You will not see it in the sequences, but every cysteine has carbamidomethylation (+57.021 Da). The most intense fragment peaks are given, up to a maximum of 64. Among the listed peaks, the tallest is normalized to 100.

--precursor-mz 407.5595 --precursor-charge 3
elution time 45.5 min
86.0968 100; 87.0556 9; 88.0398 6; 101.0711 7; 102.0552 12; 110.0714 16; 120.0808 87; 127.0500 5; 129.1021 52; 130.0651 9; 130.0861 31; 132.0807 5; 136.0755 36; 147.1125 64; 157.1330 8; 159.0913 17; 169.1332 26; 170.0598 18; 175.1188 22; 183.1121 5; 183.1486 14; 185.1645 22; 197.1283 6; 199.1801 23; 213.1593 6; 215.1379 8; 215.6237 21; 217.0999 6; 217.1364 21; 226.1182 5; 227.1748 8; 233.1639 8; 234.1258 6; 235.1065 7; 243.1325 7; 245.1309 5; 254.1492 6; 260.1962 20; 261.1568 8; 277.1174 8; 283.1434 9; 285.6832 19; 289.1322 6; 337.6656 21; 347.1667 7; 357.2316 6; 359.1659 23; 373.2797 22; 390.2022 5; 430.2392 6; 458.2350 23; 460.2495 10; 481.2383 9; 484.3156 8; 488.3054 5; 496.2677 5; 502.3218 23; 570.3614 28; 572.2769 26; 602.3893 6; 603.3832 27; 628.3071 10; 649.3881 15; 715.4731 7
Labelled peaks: 86.0968 imm. L/I | 120.0808 imm. F | 147.1125 y1 | 129.1021 y1-H2O | 130.0861 y1-NH3 | 572.2769 b5 | 199.1801 int LI-CO | 458.2350 b4 | 359.1659 b3 | 502.3218 y4 | 373.2797 y3 | 260.1962 y2 | 649.3881 y5 | 102.0552 imm. E | 87.0556 imm. N | 481.2383 b8^2+ | 227.1748 int LI | 277.1174 int FE | 215.1379 int EL-CO | 484.3156 y4-H2O | 243.1325 int EL | 88.0398 imm. D | 430.2392 a4 | 390.2022 int FEL
Likeliest peptide: SRDVNFELIK
Probability correct: 99%
Mods: none | Formula: C54H89N15O17 | Error: +0.5 ppm | Backbone bonds with an ion: 7 of 9 | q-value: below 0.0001 | Order not shown by the fragments: S1-D3

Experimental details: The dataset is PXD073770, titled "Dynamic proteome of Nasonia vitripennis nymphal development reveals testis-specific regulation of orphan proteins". The sample was prepared from Nasonia vitripennis. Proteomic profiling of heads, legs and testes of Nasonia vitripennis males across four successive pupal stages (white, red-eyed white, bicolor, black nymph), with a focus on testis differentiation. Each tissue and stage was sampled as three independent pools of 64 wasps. Digestion was done with trypsin. The instrument in this experiment was Q Exactive HF.